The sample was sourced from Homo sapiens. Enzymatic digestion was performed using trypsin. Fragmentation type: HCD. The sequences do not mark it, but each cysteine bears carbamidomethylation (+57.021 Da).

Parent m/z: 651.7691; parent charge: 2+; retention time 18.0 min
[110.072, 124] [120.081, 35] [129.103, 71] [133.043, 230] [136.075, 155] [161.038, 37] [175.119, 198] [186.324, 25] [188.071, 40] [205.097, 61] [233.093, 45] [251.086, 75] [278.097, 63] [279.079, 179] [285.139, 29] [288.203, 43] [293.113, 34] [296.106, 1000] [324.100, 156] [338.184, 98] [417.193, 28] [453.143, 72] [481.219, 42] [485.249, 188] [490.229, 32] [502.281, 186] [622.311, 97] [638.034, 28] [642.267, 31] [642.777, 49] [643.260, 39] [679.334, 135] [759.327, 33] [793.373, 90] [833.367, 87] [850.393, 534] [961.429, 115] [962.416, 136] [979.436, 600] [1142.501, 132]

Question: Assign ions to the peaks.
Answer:
imm. H	110.072
imm. F	120.081
a1+	133.043
imm. Y	136.075
y1+	175.119
internal YE	293.113
a2+	296.106
b2+	324.100
y2+	338.184
b3+	453.143
y8-H2O++	481.219
y3+	485.249
y8++	490.229
y4+	622.311
precursor-NH3++	643.260
y5+	679.334
y6+	793.373
y7-NH3+	833.367
y7+	850.393
y8-H2O+	961.429
y8-NH3+	962.416
y8+	979.436
y9+	1142.501

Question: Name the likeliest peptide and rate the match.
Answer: CYEGNGHFYR (near certain)

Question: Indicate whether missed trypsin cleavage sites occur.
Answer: The peptide contains none.

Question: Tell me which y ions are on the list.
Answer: y1, y2, y3, y4, y5, y6, y7, y8 and y9.